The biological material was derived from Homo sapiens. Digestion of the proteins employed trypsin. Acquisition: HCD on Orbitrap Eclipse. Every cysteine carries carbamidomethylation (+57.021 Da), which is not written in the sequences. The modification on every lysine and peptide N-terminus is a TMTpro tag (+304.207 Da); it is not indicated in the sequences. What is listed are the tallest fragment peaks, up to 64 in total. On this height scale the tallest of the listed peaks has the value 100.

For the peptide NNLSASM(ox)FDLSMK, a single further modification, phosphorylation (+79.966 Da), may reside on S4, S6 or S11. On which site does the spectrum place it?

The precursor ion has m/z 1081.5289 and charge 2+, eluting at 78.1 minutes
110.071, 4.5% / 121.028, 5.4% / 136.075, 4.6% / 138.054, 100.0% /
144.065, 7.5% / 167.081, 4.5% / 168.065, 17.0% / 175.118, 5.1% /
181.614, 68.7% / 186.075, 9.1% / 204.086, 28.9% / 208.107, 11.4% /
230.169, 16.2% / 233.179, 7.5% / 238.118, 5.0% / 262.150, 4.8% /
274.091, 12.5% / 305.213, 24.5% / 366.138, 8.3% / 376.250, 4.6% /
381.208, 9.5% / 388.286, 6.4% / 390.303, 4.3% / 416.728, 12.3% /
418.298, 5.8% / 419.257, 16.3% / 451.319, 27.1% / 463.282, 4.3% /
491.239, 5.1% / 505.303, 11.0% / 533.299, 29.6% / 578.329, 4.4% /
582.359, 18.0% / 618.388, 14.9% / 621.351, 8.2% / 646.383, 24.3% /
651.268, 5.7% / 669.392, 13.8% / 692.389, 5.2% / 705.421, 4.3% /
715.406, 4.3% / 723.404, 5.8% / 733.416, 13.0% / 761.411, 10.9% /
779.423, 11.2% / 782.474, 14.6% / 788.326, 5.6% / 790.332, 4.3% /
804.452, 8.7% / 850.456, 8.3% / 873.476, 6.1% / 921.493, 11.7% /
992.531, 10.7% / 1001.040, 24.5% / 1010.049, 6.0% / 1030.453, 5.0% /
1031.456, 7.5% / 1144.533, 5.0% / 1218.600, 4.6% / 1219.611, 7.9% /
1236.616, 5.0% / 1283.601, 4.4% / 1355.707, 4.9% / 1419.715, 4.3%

Looking at b4 at 733.416 and b5 at 804.452, the match is with S6, not with S4. S6 fits y3 at 669.392 and y4 at 782.474; the alternative, S11, fails to. The residue carrying it is S6: NNLSAS(ph)M(ox)FDLSMK.

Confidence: confident
Peak annotations: whole tag 305.213 | b1 419.257 | y1 451.319 | a2 505.303 | b2 533.299 | y2 582.359 | a3 618.388 | b3 646.383 | y3 669.392 | a4 705.421 | b4-18 715.406 | b4 733.416 | y4 782.474 | b5 804.452 | b6-98 873.476